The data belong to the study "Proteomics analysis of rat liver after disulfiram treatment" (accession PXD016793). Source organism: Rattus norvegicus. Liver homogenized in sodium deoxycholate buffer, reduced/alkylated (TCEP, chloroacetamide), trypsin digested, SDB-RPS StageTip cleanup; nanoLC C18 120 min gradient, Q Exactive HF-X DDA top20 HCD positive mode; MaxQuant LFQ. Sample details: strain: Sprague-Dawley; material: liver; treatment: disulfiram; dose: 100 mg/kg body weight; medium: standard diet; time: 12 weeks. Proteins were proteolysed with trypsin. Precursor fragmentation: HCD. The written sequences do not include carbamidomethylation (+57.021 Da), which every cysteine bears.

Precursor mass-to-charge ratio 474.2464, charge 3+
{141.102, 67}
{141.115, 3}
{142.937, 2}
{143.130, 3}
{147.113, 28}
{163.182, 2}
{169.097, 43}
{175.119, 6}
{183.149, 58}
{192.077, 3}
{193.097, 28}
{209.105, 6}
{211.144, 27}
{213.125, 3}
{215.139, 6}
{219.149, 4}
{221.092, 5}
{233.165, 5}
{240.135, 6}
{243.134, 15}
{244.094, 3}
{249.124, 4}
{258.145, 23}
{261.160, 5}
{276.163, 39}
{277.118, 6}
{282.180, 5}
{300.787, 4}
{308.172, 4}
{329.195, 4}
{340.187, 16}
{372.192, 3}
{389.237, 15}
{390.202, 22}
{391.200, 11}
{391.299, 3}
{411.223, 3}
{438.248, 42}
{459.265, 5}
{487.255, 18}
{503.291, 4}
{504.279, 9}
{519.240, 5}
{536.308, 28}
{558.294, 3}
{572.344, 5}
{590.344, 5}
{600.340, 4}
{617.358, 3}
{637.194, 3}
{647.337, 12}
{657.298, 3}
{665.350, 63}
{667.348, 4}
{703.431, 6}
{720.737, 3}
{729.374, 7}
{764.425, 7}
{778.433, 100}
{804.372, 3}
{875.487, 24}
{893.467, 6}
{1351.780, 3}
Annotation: 175.119 y1, 193.097 a2, 221.092 b2, 276.163 y2, 391.200 b4, 487.255 y4-NH3, 504.279 y4, 600.340 y5-NH3, 617.358 y5, 657.298 b6, 764.425 y6, 804.372 b7, 893.467 y7
Proposed peptide: GYVAHEFILDTR
Estimated confidence: firm, 99%
Monoisotopic mass: 1419.7147 Da | Precursor error: +1.9 ppm | Observed mass: 1419.717 Da